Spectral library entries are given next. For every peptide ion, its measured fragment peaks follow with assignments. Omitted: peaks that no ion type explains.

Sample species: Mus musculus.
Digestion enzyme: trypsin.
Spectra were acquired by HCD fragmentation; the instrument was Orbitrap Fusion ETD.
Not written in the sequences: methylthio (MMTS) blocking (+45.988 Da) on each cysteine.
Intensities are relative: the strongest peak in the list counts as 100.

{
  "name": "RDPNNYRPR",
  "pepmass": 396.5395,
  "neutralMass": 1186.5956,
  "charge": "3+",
  "mz": [136.076, 157.108, 158.092, 175.119, 212.103, 213.087, 255.109, 255.145, 272.136, 272.172, 369.190, 390.865, 411.247, 450.231, 458.743, 483.233, 516.256, 574.310, 580.250, 597.276, 688.352, 802.396],
  "intensity": [38, 11, 14, 73, 18, 16, 26, 23, 100, 72, 17, 15, 20, 14, 81, 32, 11, 23, 15, 18, 17, 22],
  "ion": ["Y immonium", "y(1)-H2O", "y(1)-NH3", "y(1)", "internal PN", "internal DP", "b(2)-NH3", "y(2)-NH3", "b(2)", "y(2)", "b(3)", "precursor-NH3+++", "y(3)-NH3", "y(7)-NH3++", "y(7)++", "b(4)", "y(8)++", "y(4)-NH3", "b(5)-NH3", "b(5)", "y(5)-NH3", "y(6)-NH3"]
}
Conf.: 0.99

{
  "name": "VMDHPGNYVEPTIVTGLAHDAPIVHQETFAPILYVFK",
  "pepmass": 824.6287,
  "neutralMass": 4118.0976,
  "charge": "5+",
  "mz": [120.081, 136.076, 171.113, 181.097, 199.108, 294.182, 312.192, 393.251, 455.208, 457.697, 483.203, 556.314, 669.398, 751.321, 796.930, 879.532, 886.392, 914.384, 951.540, 993.212, 993.545, 1013.454, 1097.638, 1113.094, 1113.596, 1142.495, 1198.688, 1327.730, 1455.792, 1456.795],
  "intensity": [9, 38, 11, 12, 13, 36, 10, 13, 10, 12, 16, 14, 10, 37, 11, 28, 18, 100, 12, 10, 24, 37, 10, 10, 16, 42, 13, 16, 10, 10],
  "ion": ["F immonium", "Y immonium", "internal GL", "internal PT-H2O", "internal PT", "y(2)", "internal PTI", "y(3)", "a(4)", "b(8)++", "b(4)", "y(4)", "y(5)", "b(7)", "y(13)++", "y(7)", "a(8)", "b(8)", "y(16)++", "y(27)+++", "y(27)+++ 13C", "b(9)", "y(9)", "y(19)++", "y(19)++ 13C", "b(10)", "y(10)", "y(11)", "y(12)", "y(12) 13C"]
}
Conf.: 0.99

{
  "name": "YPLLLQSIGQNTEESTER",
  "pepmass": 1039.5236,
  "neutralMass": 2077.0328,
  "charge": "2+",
  "mz": [136.075, 175.119, 211.144, 261.124, 324.228, 374.207, 437.317, 459.297, 487.293, 600.375, 965.419, 1150.500, 1263.595, 1350.622, 1461.653, 1478.679, 1591.761, 1704.848],
  "intensity": [27, 33, 20, 25, 35, 24, 19, 25, 30, 16, 16, 100, 38, 82, 20, 49, 47, 25],
  "ion": ["Y immonium", "y(1)", "internal PL", "b(2)", "internal PLL", "b(3)", "internal PLLL", "a(4)", "b(4)", "b(5)", "y(8)", "y(10)", "y(11)", "y(12)", "y(13)-NH3", "y(13)", "y(14)", "y(15)"]
}
Conf.: 0.99